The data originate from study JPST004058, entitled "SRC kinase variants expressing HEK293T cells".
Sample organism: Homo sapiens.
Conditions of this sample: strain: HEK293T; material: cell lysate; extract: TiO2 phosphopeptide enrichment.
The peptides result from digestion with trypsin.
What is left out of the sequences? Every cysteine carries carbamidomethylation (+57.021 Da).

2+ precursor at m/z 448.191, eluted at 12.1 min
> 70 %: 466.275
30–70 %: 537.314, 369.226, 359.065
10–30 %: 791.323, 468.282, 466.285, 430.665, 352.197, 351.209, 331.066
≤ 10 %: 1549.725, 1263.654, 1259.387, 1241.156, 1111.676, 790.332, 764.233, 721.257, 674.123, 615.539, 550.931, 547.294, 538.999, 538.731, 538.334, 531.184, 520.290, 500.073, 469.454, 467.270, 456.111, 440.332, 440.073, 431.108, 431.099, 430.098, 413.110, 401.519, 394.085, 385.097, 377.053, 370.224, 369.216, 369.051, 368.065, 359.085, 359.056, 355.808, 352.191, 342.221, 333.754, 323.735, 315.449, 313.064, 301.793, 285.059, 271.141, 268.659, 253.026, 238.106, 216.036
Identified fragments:
ion	m/z
y3 +PPR	369.226
y4 +P	466.275
y5 +A	537.314
b2 +DY[Phospho]	359.065
b3 +A	430.098
b6 +PPP	721.257
y3-NH3	352.197
y5-NH3	520.290
a2	331.066
Proposed peptide: DY[Phospho]APPPR [0.99]
Formula: C37H55N10O14P | Share of listed intensity explained: 54% | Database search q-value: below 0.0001 | Order not fixed by the main ion series: D1-Y2